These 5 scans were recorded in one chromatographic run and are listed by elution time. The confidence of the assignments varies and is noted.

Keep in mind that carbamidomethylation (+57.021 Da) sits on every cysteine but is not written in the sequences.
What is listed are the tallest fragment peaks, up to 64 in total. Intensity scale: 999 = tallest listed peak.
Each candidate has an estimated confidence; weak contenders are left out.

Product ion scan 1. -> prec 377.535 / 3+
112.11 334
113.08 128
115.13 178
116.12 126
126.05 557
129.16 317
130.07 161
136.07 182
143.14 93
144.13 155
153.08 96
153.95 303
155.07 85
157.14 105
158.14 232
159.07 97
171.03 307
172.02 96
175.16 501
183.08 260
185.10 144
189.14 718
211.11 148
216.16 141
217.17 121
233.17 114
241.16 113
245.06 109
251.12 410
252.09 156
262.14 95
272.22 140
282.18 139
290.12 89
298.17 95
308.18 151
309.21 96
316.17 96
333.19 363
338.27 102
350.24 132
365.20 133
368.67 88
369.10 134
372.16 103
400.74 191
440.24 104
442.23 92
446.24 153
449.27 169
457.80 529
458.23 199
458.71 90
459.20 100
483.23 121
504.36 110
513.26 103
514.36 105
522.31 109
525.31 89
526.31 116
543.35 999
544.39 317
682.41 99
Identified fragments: y(1) +R = 175.16; y(2) +S = 262.14; y(3) +A = 333.19; y(4) +I = 446.24; y(5) +P = 543.35; y(5)^2 = 272.22; y(6)^2 +R = 350.24; y(7)^2 +T = 400.74; y(8)^2 +N = 457.80; y(9)^2 +E = 522.31; a(2) = 189.14; y(5) iso1 = 544.39
Peptide call: SENTRPIASR
Match probability: 99%
Other possibilities: none in contention
Formula: C45H79N17O17

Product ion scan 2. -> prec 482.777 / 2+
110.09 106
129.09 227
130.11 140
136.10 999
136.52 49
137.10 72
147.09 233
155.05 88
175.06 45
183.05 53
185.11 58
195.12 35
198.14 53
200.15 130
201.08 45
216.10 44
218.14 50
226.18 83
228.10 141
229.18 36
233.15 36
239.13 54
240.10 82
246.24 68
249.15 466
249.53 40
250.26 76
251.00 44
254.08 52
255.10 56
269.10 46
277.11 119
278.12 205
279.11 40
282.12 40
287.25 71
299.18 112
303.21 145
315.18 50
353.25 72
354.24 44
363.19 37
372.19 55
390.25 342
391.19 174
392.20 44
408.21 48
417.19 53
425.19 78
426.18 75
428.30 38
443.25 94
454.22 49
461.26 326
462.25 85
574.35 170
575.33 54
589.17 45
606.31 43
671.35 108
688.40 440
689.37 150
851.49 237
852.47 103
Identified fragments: y(1) +K = 147.09; y(2) +V = 246.24; y(3) +G = 303.21; y(4) +S = 390.25; y(5) +A = 461.26; y(6) +L = 574.35; y(7) +N = 688.40; y(8) +Y = 851.49; b(2) +IY = 277.11; b(3) +N = 391.19; b(5) +LA = 575.33; y(1)-H2O = 129.09; y(2)-H2O = 228.10; y(4)-H2O = 372.19; y(5)-H2O = 443.25; y(7)-NH3 = 671.35; a(2) = 249.15; a(3) = 363.19; Imm-Y = 136.10; b(3) iso1 = 392.20; y(5) iso1 = 462.25; y(7) iso1 = 689.37; y(8) iso1 = 852.47
Peptide call: IYNLASGVK
Match probability: 99%
Other possibilities: none in contention
Formula: C44H73N11O13

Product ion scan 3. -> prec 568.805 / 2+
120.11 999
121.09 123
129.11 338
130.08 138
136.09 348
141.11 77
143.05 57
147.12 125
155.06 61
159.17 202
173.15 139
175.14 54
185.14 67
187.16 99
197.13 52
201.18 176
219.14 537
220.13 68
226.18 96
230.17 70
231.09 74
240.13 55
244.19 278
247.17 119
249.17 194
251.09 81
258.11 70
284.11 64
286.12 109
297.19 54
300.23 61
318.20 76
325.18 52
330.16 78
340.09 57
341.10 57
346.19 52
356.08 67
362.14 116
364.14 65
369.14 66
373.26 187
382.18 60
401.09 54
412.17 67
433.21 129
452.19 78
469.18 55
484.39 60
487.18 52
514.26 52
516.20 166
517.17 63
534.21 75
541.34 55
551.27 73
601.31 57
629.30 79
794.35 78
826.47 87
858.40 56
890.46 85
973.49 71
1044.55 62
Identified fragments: y(1) +K = 147.12; y(2) +P = 244.19; y(8) = 890.46; b(2) +FV = 247.17; b(3) +D = 362.14; b(4) +A = 433.21; y(1)-H2O = 129.11; y(2)-H2O = 226.18; b(5)-H2O = 514.26; a(2) = 219.14
Peptide call: FVDAVM[+15.9949]TIPK
Match probability: 75%
Other possibilities: something else, probability 25%

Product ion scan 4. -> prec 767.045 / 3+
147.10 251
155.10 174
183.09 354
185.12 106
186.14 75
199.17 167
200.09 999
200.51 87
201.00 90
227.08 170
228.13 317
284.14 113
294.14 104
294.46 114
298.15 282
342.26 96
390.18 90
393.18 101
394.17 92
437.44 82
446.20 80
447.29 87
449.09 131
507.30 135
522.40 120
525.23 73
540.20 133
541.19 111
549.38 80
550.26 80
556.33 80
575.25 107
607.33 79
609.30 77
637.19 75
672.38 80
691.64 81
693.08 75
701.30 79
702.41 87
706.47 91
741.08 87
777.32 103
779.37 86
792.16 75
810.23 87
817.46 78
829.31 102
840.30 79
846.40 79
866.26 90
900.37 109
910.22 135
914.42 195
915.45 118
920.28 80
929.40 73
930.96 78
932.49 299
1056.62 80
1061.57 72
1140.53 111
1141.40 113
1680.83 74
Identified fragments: y(1) +K = 147.10; y(2) +F = 294.14; y(3) +V = 393.18; y(4) +E = 522.40; y(6) +AL = 706.47; y(8) +PE = 932.49; y(9) +E = 1061.57; y(13)^2 = 701.30; b(2) +NL = 228.13; b(9)^2 = 507.30; b(11) +AG = 1141.40; y(7)-H2O = 817.46; y(8)-H2O = 914.42; a(2) = 200.09
Peptide call: NLPDTRSDNAGPEPEALEVFK
Match probability: 99%
Other possibilities: none in contention
Formula: C99H155N27O36

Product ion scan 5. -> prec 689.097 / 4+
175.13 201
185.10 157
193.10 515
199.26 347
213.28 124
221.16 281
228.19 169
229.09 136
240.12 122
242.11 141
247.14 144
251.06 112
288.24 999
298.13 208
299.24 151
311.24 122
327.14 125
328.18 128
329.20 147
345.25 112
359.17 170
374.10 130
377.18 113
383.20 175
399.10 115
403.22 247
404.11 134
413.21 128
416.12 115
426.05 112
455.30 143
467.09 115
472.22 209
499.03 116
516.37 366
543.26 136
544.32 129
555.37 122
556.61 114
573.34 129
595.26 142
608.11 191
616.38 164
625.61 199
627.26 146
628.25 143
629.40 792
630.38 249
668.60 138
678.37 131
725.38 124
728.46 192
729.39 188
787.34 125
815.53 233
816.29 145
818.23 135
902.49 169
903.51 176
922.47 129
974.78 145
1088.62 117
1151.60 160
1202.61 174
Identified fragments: y(1) +R = 175.13; y(2) +I = 288.24; y(3) +D = 403.22; y(4) +I = 516.37; y(5) +L = 629.40; y(6) +V = 728.46; y(7) +S = 815.53; y(8) +S = 902.49; y(10) +DA = 1088.62; y(11) +N = 1202.61; b(2) +GY = 221.16; b(6) = 595.26; b(13)^2 = 627.26; a(2) = 193.10; y(5) iso1 = 630.38
Peptide call: GYAGDMTSAVALDTVVNDASSVLIDIR
Match probability: 90%
Other possibilities: none in contention
Formula: C117H193N31O43S

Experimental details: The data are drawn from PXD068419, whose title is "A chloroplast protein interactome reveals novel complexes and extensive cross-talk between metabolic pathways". The sample was taken from Chlamydomonas reinhardtii. Affinity purification-mass spectrometry of Venus-3xFLAG-tagged chloroplast proteins in Chlamydomonas reinhardtii was used to map chloroplast protein-protein interactions. Each tagged bait line was purified twice from independently grown cultures, and co-purifying proteins were identified by LC-MS/MS. Experimental condition: material: cells; genotype: expressing Venus-3xFLAG-tagged chloroplast protein; treatment: anti-FLAG affinity purification; medium: TP medium, air bubbling, 150 umol photons m-2 s-1 light; extract: FLAG pull-down eluate, in-gel tryptic digest. Protease used: trypsin. Recorded on Orbitrap Fusion Lumos. The fragment scans are low resolution (about ±0.5 m/z).